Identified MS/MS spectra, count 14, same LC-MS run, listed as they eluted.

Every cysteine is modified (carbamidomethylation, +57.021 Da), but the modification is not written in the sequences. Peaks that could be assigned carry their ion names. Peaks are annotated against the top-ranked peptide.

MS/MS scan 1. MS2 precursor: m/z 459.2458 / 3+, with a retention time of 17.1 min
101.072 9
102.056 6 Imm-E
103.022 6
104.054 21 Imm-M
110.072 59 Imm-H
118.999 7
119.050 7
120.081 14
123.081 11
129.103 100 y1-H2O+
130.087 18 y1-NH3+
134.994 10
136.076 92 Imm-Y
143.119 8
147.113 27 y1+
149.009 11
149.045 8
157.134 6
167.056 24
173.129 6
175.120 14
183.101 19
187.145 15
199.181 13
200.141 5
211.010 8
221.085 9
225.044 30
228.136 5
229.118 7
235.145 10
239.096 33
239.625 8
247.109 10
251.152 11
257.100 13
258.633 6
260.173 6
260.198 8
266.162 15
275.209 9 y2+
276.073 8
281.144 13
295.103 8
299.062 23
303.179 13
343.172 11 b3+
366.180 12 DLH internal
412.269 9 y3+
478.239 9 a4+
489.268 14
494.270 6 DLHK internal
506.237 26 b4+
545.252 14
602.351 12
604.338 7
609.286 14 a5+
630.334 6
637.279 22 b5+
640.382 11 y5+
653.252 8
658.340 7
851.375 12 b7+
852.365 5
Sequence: GREYMVDLHKK
ID confidence: 99%
Alternatives: none
Modified residues: none | Molecular formula: C60H98N18O17S | Bond coverage: 8 of 10 | Measured neutral mass: 1374.716 Da

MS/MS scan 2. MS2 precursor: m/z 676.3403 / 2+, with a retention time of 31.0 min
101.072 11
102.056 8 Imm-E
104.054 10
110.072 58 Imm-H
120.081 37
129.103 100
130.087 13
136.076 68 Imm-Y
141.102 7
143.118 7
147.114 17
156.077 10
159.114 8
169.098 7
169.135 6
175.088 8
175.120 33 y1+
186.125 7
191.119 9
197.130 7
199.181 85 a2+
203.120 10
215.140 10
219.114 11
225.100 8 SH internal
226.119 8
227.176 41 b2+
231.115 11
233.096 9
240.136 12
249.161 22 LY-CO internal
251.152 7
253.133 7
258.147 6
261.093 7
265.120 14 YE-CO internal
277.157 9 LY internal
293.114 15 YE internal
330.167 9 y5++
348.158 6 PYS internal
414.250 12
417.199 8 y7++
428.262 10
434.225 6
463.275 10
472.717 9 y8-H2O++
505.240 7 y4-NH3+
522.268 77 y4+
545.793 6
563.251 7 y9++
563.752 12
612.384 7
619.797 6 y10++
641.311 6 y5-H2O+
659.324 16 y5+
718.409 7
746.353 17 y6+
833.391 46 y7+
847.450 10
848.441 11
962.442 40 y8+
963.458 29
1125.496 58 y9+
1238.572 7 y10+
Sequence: ILYESSHPYSR
ID confidence: 99%
Alternatives: none
Modified residues: none | Molecular formula: C61H90N16O19 | Bond coverage: 8 of 10 | Measured neutral mass: 1350.666 Da

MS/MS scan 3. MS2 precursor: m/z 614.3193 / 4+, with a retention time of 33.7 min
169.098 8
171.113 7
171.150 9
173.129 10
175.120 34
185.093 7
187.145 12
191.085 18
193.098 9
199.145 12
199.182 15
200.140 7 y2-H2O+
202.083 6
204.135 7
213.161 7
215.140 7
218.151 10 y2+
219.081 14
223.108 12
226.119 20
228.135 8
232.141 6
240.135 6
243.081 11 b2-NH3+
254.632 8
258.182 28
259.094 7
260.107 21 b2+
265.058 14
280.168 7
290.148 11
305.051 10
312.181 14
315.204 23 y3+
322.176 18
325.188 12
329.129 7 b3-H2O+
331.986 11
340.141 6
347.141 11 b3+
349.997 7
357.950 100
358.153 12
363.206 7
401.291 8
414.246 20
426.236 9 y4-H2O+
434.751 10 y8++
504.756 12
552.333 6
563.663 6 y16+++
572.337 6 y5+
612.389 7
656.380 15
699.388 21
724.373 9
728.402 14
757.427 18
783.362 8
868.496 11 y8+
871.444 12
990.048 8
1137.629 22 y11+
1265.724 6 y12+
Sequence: MQSMSGGSPQVVKPTAPAQKEPAK
ID confidence: 90%
Alternatives: none
Modified residues: none | Molecular formula: C104H176N30O34S2 | Bond coverage: 9 of 23 | Measured neutral mass: 2453.248 Da

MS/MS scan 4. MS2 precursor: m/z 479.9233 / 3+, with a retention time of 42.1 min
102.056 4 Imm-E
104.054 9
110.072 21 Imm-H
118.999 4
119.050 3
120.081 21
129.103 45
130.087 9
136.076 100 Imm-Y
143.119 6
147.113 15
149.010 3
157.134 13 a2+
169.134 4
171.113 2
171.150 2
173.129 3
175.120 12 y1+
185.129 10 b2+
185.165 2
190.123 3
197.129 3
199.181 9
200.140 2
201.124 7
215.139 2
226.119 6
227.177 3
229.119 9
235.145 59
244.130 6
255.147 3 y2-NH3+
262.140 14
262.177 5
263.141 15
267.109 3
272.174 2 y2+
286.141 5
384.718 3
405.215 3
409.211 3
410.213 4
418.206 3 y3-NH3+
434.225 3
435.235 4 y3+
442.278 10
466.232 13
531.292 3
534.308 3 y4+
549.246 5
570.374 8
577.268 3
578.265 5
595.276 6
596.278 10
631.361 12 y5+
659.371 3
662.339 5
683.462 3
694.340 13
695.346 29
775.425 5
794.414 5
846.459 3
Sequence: LANEHEIPVYPR
ID confidence: 99%
Alternatives: none
Modified residues: none | Molecular formula: C65H100N18O19 | Bond coverage: 6 of 11 | Measured neutral mass: 1436.748 Da
Another precursor seems to contribute: YVVEGFDK, 2+, precursor 478.74. Ions: 147.113 [y1+] | 262.140 [y2+] | 263.141 [b2+] | 409.211 [y3+] | 466.232 [y4+] | 595.276 [y5+] | 694.340 [y6+] | 695.346 [b6+]

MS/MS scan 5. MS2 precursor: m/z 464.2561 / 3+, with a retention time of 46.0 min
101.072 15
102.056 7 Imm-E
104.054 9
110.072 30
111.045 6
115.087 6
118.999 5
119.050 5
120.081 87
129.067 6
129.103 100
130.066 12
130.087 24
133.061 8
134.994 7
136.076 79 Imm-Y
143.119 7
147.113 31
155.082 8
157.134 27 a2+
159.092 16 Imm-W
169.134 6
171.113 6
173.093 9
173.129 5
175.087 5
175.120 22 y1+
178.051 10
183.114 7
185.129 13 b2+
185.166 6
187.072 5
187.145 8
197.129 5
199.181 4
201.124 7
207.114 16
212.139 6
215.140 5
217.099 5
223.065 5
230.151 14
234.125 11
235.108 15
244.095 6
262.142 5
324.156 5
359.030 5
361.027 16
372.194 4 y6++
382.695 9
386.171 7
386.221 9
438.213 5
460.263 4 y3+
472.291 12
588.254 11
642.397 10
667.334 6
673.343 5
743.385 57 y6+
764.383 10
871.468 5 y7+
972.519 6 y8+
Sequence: IAYATKPGEWVR
ID confidence: 99%
Alternatives: none
Modified residues: none | Molecular formula: C65H99N17O17 | Bond coverage: 6 of 11 | Measured neutral mass: 1389.746 Da

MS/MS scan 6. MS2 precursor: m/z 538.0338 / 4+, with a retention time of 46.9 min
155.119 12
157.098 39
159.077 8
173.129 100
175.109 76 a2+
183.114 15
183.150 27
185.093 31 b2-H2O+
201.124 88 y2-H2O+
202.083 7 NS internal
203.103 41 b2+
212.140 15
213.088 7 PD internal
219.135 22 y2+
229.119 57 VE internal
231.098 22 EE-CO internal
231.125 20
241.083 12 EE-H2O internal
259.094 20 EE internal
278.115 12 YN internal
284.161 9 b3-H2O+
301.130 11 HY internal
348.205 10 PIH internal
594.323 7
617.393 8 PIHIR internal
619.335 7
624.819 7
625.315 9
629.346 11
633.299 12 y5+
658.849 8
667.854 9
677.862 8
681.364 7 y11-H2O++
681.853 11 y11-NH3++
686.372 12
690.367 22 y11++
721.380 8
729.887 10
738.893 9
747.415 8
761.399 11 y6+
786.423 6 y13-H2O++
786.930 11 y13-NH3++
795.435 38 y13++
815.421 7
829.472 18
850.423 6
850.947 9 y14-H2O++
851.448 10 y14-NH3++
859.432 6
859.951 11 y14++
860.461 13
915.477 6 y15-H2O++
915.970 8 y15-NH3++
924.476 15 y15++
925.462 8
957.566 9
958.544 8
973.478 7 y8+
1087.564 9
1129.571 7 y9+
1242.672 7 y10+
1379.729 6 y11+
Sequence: TTVEEPIHIRPDKHYNSI
ID confidence: 99%
Alternatives: none
Modified residues: none | Molecular formula: C95H149N27O30 | Bond coverage: 11 of 17 | Measured neutral mass: 2148.106 Da

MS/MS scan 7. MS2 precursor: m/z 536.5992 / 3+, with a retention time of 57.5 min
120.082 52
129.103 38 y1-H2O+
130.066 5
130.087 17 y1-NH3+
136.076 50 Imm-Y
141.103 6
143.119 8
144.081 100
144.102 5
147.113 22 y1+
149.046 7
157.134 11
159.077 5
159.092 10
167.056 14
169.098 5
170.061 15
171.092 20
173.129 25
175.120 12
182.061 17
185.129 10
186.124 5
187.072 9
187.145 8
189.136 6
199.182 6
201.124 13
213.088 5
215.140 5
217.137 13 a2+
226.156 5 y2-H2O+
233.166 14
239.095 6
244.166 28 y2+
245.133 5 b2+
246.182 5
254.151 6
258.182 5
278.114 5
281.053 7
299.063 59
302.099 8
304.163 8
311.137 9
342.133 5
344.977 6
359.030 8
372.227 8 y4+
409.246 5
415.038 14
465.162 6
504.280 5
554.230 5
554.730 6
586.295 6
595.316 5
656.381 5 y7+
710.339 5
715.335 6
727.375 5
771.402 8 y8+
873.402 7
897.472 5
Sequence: MLSEYNVDANVGAPK
ID confidence: 90%
Alternatives: none
Modified residues: none | Molecular formula: C69H110N18O24S | Bond coverage: 6 of 14 | Measured neutral mass: 1606.776 Da

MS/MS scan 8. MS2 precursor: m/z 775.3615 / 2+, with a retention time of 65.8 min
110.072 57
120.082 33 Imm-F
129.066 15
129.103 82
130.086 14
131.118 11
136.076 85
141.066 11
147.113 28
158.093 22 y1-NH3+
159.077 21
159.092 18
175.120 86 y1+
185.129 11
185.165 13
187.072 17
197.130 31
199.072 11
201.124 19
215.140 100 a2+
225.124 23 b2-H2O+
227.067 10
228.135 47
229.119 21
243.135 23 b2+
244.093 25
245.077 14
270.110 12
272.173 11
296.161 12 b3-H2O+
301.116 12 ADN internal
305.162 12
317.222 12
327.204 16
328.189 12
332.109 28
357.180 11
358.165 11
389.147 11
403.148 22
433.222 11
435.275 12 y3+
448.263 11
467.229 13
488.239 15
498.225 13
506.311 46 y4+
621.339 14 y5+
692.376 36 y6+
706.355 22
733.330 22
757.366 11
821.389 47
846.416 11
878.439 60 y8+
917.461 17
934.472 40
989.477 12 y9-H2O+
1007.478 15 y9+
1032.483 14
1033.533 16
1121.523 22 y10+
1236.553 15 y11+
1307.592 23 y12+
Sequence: EIADNEGEADAFLR
ID confidence: 99%
Alternatives: none
Modified residues: none | Molecular formula: C65H100N18O26 | Bond coverage: 10 of 13 | Measured neutral mass: 1548.708 Da

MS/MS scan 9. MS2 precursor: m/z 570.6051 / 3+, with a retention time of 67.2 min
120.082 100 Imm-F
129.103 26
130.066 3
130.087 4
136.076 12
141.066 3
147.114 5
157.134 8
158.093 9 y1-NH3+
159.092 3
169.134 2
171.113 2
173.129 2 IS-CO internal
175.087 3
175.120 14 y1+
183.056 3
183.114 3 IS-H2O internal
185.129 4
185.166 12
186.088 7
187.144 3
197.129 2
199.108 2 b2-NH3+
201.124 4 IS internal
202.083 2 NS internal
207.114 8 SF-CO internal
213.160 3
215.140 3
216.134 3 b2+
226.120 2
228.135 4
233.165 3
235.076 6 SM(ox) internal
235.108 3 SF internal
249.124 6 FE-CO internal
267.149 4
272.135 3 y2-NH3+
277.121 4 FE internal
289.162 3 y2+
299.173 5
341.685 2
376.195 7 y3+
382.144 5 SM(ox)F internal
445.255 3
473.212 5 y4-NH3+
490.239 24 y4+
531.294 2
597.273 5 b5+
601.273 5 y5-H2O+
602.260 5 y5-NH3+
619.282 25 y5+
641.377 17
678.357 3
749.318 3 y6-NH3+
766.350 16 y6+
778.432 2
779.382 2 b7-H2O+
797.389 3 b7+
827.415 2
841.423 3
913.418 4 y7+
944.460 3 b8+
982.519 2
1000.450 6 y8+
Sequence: SKSM(ox)FISFFENSNR
ID confidence: 98%
Alternatives: none
Modified residues: oxidation on M4 | Molecular formula: C75H112N20O24S | Bond coverage: 10 of 13 | Measured neutral mass: 1708.793 Da

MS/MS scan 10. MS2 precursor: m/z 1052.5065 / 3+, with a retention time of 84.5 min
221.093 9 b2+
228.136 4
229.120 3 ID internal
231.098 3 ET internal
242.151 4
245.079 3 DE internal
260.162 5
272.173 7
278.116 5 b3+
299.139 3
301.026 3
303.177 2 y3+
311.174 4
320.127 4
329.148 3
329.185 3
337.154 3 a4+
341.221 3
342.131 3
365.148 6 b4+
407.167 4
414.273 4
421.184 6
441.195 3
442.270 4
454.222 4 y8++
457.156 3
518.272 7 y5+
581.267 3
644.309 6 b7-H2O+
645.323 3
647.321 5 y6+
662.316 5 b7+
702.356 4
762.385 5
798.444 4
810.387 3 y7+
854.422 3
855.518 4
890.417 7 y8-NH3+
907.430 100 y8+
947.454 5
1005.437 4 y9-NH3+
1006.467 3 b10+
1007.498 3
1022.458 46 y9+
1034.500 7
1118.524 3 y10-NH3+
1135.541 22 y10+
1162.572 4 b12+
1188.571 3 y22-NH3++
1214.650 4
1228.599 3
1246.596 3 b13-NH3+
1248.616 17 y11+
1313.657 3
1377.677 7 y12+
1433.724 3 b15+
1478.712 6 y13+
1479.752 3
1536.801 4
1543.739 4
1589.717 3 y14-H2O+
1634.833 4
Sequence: GYGSPTVTKDGVTVADETELIDPYENTGAR
ID confidence: 99%
Alternatives: none
Modified residues: none | Molecular formula: C135H211N35O52 | Bond coverage: 17 of 29 | Measured neutral mass: 3154.498 Da

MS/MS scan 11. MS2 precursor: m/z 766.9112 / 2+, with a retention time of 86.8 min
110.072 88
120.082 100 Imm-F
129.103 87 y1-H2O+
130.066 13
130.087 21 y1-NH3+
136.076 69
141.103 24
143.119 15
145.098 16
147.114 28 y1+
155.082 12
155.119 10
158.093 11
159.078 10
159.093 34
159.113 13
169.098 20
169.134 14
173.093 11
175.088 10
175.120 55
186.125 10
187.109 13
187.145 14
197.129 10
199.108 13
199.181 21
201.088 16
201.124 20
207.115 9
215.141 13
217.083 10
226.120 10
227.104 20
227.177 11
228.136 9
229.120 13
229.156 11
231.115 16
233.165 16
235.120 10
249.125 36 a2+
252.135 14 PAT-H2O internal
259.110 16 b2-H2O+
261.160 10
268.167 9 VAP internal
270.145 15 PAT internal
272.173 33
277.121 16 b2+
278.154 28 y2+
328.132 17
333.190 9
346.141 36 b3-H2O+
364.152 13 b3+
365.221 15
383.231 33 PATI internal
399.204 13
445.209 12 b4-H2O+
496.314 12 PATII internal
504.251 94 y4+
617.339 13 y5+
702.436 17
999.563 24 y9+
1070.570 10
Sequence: EFSVAPATIIPEMK
ID confidence: 99%
Alternatives: none
Modified residues: none | Molecular formula: C70H113N15O21S | Bond coverage: 7 of 13 | Measured neutral mass: 1531.808 Da

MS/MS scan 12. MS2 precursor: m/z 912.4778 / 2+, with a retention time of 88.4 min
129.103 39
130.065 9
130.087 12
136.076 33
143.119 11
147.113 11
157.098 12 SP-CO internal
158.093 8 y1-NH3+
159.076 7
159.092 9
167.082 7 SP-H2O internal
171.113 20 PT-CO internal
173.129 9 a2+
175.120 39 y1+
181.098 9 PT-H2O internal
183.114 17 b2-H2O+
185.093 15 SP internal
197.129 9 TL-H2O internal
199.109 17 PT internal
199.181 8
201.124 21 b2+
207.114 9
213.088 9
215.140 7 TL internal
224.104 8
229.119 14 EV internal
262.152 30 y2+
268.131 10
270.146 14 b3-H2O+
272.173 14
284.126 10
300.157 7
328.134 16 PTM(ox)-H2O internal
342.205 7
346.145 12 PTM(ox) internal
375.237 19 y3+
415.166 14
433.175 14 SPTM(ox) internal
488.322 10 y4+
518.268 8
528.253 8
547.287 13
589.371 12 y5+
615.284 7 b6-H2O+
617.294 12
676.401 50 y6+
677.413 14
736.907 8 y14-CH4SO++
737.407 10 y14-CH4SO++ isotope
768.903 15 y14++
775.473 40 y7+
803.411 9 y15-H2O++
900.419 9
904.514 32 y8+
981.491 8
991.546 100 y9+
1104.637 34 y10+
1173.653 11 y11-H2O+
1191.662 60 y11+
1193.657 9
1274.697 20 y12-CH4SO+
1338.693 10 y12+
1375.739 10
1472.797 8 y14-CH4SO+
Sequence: ISSPTM(ox)SLSEVSTLISR
ID confidence: 99%
Alternatives: none
Modified residues: oxidation on M6 | Molecular formula: C76H134N20O29S | Bond coverage: 14 of 16 | Measured neutral mass: 1822.941 Da

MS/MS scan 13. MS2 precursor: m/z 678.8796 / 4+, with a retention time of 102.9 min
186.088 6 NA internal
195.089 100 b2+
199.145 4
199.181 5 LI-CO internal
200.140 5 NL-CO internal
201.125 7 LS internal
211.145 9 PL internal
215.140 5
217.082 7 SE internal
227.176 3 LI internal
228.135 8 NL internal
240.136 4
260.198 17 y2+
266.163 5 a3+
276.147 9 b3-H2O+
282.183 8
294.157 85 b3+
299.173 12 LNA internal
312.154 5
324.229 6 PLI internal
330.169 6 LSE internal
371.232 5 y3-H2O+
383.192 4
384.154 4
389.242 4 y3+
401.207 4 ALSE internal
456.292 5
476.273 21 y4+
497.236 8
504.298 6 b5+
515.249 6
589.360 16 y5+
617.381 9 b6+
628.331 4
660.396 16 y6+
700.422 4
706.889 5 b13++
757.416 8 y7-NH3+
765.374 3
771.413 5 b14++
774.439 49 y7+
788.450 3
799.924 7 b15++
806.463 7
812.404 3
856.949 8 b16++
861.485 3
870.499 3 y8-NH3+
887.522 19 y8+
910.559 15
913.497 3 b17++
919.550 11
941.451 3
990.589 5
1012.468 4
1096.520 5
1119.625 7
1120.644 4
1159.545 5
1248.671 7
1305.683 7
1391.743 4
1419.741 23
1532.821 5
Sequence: GHVPLILMTHIAEEGNLLNALSEIK
ID confidence: 99%
Alternatives: none
Modified residues: none | Molecular formula: C121H202N32O36S | Bond coverage: 15 of 24 | Measured neutral mass: 2711.489 Da

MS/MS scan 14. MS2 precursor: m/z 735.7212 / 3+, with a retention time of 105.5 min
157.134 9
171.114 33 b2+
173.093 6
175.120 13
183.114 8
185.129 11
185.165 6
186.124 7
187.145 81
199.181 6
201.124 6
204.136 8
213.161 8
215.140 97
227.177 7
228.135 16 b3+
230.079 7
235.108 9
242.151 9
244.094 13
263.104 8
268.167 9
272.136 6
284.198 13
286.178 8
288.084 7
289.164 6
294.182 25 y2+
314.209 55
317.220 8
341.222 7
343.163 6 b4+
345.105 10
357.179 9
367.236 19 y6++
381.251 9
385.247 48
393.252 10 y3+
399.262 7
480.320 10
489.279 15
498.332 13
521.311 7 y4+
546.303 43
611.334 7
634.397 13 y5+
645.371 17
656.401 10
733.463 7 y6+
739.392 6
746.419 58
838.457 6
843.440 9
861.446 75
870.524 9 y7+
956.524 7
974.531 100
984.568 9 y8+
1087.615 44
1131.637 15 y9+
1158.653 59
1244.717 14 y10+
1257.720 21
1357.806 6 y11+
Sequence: LGGDDFDQLLFNHVLQVFK
ID confidence: 99%
Alternatives: none
Modified residues: none | Molecular formula: C103H153N25O29 | Bond coverage: 13 of 18 | Measured neutral mass: 2204.142 Da
Another precursor seems to contribute: TLVAILDTVGSINR, 2+, precursor 736.43. Ions: 175.120 [y1+] | 215.140 [b2+] | 289.164 [y2+] | 314.209 [b3+] | 385.247 [b4+] | 489.279 [y4+] | 498.332 [b5+] | 546.303 [y5+] | 645.371 [y6+] | 746.419 [y7+] | 861.446 [y8+] | 974.531 [y9+] | 1087.615 [y10+] | 1158.653 [y11+] | 1257.720 [y12+]

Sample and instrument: The study covers Candidatus Kuenenia stuttgartensis and Candidatus Brocadia sapporoensis. The sample: material: enrichment culture biomass. Enzymatic digestion was performed using trypsin. Instrument: Q Exactive (fragmentation by HCD).